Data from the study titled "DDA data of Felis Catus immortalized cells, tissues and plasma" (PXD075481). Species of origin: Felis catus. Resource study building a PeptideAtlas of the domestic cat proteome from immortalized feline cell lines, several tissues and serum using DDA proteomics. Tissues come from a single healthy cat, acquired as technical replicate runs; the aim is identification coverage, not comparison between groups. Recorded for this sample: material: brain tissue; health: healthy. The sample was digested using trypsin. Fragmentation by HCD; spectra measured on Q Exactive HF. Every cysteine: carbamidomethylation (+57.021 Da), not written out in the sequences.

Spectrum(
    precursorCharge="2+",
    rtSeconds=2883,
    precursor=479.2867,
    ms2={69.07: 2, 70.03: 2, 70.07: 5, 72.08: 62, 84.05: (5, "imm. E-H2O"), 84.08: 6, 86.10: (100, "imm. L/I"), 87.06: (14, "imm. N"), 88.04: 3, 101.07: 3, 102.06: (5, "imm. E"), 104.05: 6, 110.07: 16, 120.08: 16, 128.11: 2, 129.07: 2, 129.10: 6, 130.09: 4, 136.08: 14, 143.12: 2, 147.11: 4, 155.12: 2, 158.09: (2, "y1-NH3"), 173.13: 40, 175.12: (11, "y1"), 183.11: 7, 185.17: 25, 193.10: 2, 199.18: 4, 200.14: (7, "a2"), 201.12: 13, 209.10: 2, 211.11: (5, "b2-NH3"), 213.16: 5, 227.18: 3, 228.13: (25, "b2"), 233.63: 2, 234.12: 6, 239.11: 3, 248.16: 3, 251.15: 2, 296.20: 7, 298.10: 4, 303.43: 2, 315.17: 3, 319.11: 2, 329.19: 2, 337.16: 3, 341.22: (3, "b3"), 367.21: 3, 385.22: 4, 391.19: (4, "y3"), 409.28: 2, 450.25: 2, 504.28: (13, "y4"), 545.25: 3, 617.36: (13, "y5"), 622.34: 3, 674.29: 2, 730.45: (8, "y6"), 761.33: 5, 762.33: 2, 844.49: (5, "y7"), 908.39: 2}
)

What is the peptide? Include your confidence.
INIILSER
Confidence in the match: confident
Probably co-isolated: VLSLNFSECHTK [z=3] - y1 147.11, b2 213.16, y2 248.16, y3 385.22, y4 545.25, y5 674.29, y6 761.33, y7 908.39